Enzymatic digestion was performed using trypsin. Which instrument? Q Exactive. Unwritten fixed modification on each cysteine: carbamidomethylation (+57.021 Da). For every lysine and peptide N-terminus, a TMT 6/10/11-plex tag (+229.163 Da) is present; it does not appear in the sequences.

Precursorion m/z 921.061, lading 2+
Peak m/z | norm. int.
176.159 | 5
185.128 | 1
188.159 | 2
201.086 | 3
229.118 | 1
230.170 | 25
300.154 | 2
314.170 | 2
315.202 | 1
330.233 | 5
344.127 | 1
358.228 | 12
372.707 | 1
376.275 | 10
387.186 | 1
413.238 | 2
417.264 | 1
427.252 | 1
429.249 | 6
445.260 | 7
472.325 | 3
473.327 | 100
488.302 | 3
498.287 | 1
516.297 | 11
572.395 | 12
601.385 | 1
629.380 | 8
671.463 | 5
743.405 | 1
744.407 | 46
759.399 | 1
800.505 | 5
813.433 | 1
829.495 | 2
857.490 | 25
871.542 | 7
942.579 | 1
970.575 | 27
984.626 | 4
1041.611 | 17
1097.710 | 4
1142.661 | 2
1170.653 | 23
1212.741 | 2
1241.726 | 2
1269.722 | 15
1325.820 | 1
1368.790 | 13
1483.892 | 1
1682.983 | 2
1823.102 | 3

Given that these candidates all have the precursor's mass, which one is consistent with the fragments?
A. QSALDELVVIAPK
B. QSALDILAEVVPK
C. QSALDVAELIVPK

B
Count of matched b and y ions: 12 for A, 22 for B and 14 for C.

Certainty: secure, 99%
Peak annotations: 185.128 is AL internal | 201.086 is AE internal | 229.118 is LD internal | 230.170 is intact tag | 300.154 is ALD internal | 314.170 is LAE internal | 330.233 is a1 | 358.228 is b1 | 376.275 is y1 | 387.186 is SALD internal | 413.238 is ALDI internal | 417.264 is a2 | 427.252 is b2-H2O | 445.260 is b2 | 473.327 is y2 | 488.302 is a3 | 498.287 is b3-H2O | 516.297 is b3 | 572.395 is y3 | 601.385 is a4 | 629.380 is b4 | 671.463 is y4 | 744.407 is b5 | 800.505 is y5 | 829.495 is a6 | 857.490 is b6 | 871.542 is y6 | 942.579 is a7 | 970.575 is b7 | 984.626 is y7 | 1041.611 is b8 | 1097.710 is y8 | 1142.661 is a9 | 1170.653 is b9 | 1212.741 is y9 | 1241.726 is a10 | 1269.722 is b10 | 1325.820 is y10 | 1368.790 is b11 | 1483.892 is y12